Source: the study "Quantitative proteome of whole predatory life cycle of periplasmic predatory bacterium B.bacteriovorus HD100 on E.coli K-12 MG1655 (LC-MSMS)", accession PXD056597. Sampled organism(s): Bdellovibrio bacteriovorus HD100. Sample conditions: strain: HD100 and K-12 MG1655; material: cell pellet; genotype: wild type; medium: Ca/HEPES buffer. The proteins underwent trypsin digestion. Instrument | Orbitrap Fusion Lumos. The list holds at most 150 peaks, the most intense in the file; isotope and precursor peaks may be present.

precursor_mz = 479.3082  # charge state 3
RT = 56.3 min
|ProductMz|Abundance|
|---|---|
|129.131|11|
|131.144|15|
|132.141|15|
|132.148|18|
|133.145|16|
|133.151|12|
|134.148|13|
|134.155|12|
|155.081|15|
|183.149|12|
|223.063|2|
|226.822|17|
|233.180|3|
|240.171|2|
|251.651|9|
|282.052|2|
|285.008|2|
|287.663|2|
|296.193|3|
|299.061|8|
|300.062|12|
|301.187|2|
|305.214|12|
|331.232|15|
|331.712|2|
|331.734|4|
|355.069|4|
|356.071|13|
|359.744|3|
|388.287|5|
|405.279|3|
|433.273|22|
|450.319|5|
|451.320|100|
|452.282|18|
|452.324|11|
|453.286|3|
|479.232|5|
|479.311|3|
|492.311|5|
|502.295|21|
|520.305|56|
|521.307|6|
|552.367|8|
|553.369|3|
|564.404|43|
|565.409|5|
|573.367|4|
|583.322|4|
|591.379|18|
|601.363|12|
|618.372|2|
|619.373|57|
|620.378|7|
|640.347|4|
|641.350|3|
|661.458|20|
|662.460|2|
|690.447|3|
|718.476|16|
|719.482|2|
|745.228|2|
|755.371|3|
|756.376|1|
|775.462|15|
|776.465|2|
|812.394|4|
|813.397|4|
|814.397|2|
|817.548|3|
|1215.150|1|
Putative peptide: [TMTpro]-QSVVGPIK[TMTpro] 0.99
Mods: a TMTpro tag on the N-terminus and a TMTpro tag on K8 | Formula: C53[13C]14H116N12[15N]4O17 | Theoretical neutral mass: 1434.9055 Da | Precursor error: -1.9 ppm | Explained intensity: 77% | Backbone bonds with an ion: 7 of 7 | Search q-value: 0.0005 | Source protein: Uncharacterized protein (Bd3697, Q6MH60) | Species: Bdellovibrio bacteriovorus | Stretches of unproven order: none
Peak annotations:
* 451.320 = y(1)
* 619.373 = b(3)
* 520.305 = b(2)
* 564.404 = y(2)
* 433.273 = b(1)
* 502.295 = b(2)-H2O
* 661.458 = y(3)
* 591.379 = a(3)
* 132.148 = reporter
* 133.145 = reporter
* 718.476 = y(4)
* 131.144 = reporter
* 775.462 = b(5)
* 331.232 = y(3)²⁺
* 132.141 = reporter
* 155.081 = internal GP
* 134.148 = reporter
* 134.155 = reporter
* 305.214 = cleaved tag
* 601.363 = b(3)-H2O
* 133.151 = reporter
* 129.131 = reporter
* 452.324 = y(1)+i
* 620.378 = b(3)+i
* 521.307 = b(2)+i
* 492.311 = a(2)
* 565.409 = y(2)+i
* 331.734 = y(3)²⁺+i
* 405.279 = a(1)
* 817.548 = y(5)
* 479.311 = parent³⁺
* 359.744 = y(4)²⁺
* 719.482 = y(4)+i
* 662.460 = y(3)+i
* 776.465 = b(5)+i